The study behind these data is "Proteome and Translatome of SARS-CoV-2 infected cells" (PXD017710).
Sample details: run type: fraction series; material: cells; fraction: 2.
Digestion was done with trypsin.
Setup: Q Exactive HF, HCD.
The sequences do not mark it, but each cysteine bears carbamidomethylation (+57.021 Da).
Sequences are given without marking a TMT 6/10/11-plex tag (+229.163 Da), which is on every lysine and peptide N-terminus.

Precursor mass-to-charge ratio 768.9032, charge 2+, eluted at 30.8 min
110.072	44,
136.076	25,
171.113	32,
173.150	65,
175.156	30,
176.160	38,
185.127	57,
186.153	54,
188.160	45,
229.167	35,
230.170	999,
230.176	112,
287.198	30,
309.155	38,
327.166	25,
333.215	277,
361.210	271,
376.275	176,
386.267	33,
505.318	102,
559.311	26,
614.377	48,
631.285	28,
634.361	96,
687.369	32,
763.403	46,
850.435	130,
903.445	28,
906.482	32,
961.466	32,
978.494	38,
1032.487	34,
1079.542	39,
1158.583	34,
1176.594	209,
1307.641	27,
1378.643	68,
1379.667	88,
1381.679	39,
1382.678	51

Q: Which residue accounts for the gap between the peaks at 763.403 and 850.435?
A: A residue mass of 87.032, that of serine (S), matches the observed gap of 87.032.

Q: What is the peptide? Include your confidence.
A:
* MPTQSEEEK (high)

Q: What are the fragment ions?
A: 230.170 (tag ion) | 333.215 (a(1)) | 361.210 (b(1)) | 1176.594 (y(8)) | 376.275 (y(1)) | 850.435 (y(5)) | 505.318 (y(2)) | 634.361 (y(3)) | 763.403 (y(4)) | 1079.542 (y(7)) | 978.494 (y(6)) | 309.155 (internal PTQ-H2O) | 1032.487 (b(7)) | 1158.583 (y(8)-H2O) | 961.466 (y(6)-NH3) | 687.369 (b(4)) | 903.445 (b(6)) | 559.311 (b(3)) | 327.166 (internal PTQ)